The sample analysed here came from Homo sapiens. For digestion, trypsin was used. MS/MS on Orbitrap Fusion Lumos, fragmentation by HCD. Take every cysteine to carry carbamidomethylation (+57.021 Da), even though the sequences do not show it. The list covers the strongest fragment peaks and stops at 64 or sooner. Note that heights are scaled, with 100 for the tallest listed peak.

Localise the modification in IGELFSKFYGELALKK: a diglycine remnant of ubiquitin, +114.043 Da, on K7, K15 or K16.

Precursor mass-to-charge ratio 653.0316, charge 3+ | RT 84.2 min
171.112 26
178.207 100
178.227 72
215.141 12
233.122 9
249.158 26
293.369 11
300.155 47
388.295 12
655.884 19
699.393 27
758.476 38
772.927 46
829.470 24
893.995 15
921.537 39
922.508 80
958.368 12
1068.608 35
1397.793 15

What is seen for y7+ at 758.476, y8+ at 921.537 and y9+ at 1068.608 fits K7 and does not fit K15. Agreement with y7+ at 758.476, y8+ at 921.537 and y9+ at 1068.608 is found for K7 but not for K16. The modification sits at K7, so the peptide is IGELFSK[GG]FYGELALKK.

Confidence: high, 99%
Marked peaks: 922.508: y15++; 300.155: b3+; 772.927: y12++; 921.537: y8+; 758.476: y7+; 1068.608: y9+; 699.393: y11++; 171.112: b2+; 829.470: y13++; 655.884: y10++; 893.995: y14++; 1397.793: y11+; 388.295: y3+